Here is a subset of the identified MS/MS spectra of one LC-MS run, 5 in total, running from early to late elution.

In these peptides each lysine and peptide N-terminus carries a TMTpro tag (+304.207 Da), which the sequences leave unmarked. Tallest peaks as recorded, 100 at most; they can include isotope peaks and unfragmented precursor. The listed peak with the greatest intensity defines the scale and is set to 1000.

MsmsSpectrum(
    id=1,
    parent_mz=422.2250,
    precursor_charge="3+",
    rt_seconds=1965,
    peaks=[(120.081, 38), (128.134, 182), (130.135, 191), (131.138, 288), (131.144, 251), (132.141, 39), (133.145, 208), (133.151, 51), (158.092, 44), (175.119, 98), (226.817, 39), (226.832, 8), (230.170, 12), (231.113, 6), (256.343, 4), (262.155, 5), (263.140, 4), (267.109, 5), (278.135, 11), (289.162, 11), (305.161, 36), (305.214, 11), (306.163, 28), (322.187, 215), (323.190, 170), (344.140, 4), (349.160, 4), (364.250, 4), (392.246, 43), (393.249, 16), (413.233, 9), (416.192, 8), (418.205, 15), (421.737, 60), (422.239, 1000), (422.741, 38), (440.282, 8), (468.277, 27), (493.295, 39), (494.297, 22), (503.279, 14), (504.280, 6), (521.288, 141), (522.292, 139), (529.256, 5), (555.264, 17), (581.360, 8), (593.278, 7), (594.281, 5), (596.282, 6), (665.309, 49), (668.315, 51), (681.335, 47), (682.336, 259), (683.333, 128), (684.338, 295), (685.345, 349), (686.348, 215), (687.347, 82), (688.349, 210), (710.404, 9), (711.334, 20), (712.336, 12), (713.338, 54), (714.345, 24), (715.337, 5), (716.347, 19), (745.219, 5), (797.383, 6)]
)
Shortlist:
1. YLEHENR | 90%
Modified residues: only the fixed ones; Precursor error: -0.1 ppm; Intensity explained: 27%; Protein match: Adenylate cyclase, putative (cyaB, Q6MRJ8); Protein's organism: Bdellovibrio bacteriovorus
Ions assigned: 175.119 y1 | 289.162 y2 | 418.205 y3 | 555.264 y4 | 278.135 y4²⁺ | 797.383 y6 | 468.277 b1 | 581.360 b2 | 710.404 b3 | 158.092 y1-NH3 | 440.282 a1 | 305.214 tag ion | 128.134 reporter ion | 130.135 reporter ion | 131.138 reporter ion | 131.144 reporter ion | 132.141 reporter ion | 133.145 reporter ion | 133.151 reporter ion

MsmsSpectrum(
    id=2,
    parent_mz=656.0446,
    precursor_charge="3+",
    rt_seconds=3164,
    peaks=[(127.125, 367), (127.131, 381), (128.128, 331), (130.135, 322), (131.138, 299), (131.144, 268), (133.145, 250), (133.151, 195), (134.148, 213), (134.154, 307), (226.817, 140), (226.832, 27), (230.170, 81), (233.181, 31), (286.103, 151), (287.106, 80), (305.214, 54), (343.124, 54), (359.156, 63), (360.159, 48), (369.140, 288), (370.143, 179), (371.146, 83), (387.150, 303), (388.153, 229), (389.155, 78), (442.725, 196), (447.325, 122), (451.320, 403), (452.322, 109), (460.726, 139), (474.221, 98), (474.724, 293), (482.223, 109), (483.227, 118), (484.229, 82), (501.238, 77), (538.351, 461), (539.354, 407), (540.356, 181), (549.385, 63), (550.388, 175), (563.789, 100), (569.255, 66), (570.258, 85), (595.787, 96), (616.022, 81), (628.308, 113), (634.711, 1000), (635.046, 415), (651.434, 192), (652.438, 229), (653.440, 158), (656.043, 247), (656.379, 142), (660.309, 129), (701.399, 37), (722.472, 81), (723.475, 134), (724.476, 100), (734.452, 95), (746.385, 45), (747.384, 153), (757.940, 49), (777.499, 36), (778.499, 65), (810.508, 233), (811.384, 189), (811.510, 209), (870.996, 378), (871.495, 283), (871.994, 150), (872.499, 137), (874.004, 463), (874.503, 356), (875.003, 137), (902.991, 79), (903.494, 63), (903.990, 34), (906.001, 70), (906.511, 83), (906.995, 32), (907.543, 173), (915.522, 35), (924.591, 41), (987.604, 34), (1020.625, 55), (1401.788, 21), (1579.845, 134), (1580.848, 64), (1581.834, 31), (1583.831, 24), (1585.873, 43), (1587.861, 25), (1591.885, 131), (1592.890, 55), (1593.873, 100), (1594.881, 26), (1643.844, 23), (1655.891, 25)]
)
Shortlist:
1. M(ox)IATNQPRPWK | 90%
Modified residues: oxidation on M1; Precursor error: +0.2 ppm; Intensity explained: 36%; Protein match: NADH-quinone oxidoreductase subunit B (nuoB, Q6MIR4); Protein's organism: Bdellovibrio bacteriovorus
Ions assigned: 451.320 y1 | 734.452 y3 | 987.604 y5 | 1401.788 y9 | 701.399 y9²⁺ | 757.940 y10²⁺ | 915.522 b6-CH4SO | 634.711 parent-CH4SO³⁺ | 656.043 parent³⁺ | 305.214 tag ion | 127.125 reporter ion | 127.131 reporter ion | 128.128 reporter ion | 130.135 reporter ion | 131.138 reporter ion | 131.144 reporter ion | 133.145 reporter ion | 133.151 reporter ion | 134.148 reporter ion | 134.154 reporter ion | 452.322 y1 isotope | 635.046 parent-CH4SO³⁺ isotope | 656.379 parent³⁺ isotope
Another precursor seems to contribute: M(ox)ETEHIEEVVK/3 at m/z 656.69, with 550.388 y2 | 778.499 y4 | 811.384 b4 | 907.543 y5 | 1020.625 y6

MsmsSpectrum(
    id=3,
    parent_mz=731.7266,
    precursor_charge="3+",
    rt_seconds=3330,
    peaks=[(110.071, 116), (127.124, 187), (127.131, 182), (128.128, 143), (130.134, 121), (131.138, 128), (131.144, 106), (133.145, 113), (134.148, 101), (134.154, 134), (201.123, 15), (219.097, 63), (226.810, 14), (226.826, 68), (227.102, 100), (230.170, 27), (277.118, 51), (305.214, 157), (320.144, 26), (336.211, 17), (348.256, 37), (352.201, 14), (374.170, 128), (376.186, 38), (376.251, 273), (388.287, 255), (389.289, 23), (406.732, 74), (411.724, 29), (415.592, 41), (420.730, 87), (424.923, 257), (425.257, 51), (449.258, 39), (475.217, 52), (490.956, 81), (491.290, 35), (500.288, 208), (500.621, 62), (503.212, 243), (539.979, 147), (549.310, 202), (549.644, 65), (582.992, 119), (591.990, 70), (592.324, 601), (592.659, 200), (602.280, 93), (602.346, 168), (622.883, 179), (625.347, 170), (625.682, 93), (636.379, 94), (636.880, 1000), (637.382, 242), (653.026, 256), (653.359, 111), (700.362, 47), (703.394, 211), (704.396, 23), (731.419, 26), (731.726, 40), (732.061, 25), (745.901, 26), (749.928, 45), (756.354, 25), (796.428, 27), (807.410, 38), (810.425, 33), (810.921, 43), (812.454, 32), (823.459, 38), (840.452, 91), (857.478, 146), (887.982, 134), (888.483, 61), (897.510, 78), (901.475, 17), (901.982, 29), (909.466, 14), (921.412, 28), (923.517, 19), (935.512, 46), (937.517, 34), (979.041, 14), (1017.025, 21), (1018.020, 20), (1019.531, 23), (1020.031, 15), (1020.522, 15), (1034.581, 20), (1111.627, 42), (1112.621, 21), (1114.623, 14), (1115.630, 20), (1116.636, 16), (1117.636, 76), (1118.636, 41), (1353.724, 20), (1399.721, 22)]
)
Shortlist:
1. APETHKPEFEVTAE | 99%
Modified residues: only the fixed ones; Precursor error: -1.4 ppm; Intensity explained: 51%; Protein match: diguanylate cyclase (Bd3125, Q6MIM9); Protein's organism: Bdellovibrio bacteriovorus
Ions assigned: 219.097 y2 | 320.144 y3 | 921.412 y8 | 1353.724 y9 | 909.466 y13²⁺ | 376.251 b1 | 602.346 b3 | 703.394 b4 | 840.452 b5 | 420.730 b5²⁺ | 636.880 b6²⁺ | 749.928 b8²⁺ | 823.459 b9²⁺ | 887.982 b10²⁺ | 937.517 b11²⁺ | 411.724 b5-H2O²⁺ | 979.041 b12-H2O²⁺ | 348.256 a1 | 812.454 a5 | 731.726 parent³⁺ | 374.170 internal PEF | 376.186 internal FEV | 503.212 internal PEFE | 602.280 internal PEFEV | 897.510 internal PETHK | 110.071 H immonium | 305.214 tag ion | 127.124 reporter ion | 127.131 reporter ion | 128.128 reporter ion | 130.134 reporter ion | 131.138 reporter ion | 131.144 reporter ion | 133.145 reporter ion | 134.148 reporter ion | 134.154 reporter ion | 637.382 b6²⁺ isotope | 704.396 b4 isotope | 732.061 parent³⁺ isotope | 888.483 b10²⁺ isotope

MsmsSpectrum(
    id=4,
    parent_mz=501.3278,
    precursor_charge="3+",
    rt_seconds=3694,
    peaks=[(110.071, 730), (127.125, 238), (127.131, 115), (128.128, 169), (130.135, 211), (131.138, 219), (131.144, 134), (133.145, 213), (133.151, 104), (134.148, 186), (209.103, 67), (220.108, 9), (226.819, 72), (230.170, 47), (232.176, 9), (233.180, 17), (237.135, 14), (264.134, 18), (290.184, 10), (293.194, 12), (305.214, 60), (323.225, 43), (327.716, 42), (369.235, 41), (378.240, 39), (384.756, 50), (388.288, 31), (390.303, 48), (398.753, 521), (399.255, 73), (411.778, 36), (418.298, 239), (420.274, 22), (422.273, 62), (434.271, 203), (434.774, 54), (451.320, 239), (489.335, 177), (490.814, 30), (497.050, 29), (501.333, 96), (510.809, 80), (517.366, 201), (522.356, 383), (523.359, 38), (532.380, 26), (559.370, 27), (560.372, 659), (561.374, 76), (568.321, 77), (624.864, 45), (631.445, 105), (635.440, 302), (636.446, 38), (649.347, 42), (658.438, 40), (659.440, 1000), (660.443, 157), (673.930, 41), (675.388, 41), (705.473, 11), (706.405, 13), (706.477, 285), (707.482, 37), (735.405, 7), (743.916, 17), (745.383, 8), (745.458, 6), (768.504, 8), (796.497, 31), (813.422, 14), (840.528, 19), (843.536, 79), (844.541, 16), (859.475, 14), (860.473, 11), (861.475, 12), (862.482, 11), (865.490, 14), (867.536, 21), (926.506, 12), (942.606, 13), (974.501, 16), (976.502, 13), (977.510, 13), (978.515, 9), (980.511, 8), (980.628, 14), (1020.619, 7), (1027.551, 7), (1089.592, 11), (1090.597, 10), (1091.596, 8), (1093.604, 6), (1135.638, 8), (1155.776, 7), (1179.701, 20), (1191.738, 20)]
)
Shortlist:
1. LAAVHALAK | 99%
Modified residues: only the fixed ones; Precursor error: -1.4 ppm; Intensity explained: 83%
Ions assigned: 451.320 y1 | 522.356 y2 | 635.440 y3 | 706.477 y4 | 843.536 y5 | 422.273 y5²⁺ | 942.606 y6 | 418.298 b1 | 489.335 b2 | 560.372 b3 | 659.440 b4 | 796.497 b5 | 398.753 b5²⁺ | 867.536 b6 | 434.271 b6²⁺ | 980.628 b7 | 490.814 b7²⁺ | 390.303 a1 | 532.380 a3 | 631.445 a4 | 768.504 a5 | 209.103 internal HA | 237.135 internal VH | 110.071 H immonium | 305.214 tag ion | 127.125 reporter ion | 127.131 reporter ion | 128.128 reporter ion | 130.135 reporter ion | 131.138 reporter ion | 131.144 reporter ion | 133.145 reporter ion | 133.151 reporter ion | 134.148 reporter ion | 399.255 b5²⁺ isotope | 434.774 b6²⁺ isotope | 523.359 y2 isotope | 561.374 b3 isotope | 636.446 y3 isotope | 660.443 b4 isotope | 707.482 y4 isotope | 844.541 y5 isotope

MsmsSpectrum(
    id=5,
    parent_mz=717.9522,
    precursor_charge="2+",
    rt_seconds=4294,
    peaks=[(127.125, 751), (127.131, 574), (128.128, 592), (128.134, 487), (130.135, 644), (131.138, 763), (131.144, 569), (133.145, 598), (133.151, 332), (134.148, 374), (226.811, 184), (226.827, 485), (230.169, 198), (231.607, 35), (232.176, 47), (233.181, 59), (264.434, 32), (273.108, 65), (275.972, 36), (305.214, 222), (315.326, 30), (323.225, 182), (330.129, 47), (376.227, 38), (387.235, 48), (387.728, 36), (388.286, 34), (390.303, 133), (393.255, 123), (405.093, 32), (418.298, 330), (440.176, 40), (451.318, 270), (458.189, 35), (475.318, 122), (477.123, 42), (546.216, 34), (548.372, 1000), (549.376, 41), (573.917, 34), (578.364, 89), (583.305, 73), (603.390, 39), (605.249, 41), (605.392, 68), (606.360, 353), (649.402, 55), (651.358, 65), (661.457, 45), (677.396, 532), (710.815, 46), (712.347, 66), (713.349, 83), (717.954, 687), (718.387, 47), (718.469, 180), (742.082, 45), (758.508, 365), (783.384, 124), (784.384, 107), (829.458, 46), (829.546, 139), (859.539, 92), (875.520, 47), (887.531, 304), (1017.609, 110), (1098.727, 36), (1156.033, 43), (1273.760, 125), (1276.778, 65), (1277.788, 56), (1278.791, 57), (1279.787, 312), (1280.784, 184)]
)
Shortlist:
1. LGMAPLPK | 99%
Modified residues: only the fixed ones; Precursor error: -1.9 ppm; Intensity explained: 73%; Protein match: Uncharacterized protein (Bd3018, Q6MIX7); Protein's organism: Bdellovibrio bacteriovorus
Ions assigned: 451.318 y1 | 548.372 y2 | 661.457 y3 | 758.508 y4 | 829.546 y5 | 1017.609 y7 | 418.298 b1 | 475.318 b2 | 606.360 b3 | 677.396 b4 | 887.531 b6 | 390.303 a1 | 578.364 a3 | 649.402 a4 | 859.539 a6 | 717.954 parent²⁺ | 305.214 tag ion | 127.125 reporter ion | 127.131 reporter ion | 128.128 reporter ion | 128.134 reporter ion | 130.135 reporter ion | 131.138 reporter ion | 131.144 reporter ion | 133.145 reporter ion | 133.151 reporter ion | 134.148 reporter ion | 549.376 y2 isotope

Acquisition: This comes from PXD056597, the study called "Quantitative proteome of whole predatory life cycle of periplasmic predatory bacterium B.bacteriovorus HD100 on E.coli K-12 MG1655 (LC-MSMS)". Sample organism: Bdellovibrio bacteriovorus HD100. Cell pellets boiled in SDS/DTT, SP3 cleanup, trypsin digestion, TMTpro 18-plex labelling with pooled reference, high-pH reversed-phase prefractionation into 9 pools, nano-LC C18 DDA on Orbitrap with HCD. Conditions of this sample: strain: HD100 and K-12 MG1655; material: cell pellet; genotype: wild type; medium: Ca/HEPES buffer. For digestion, trypsin was used. Instrument | Orbitrap Fusion Lumos.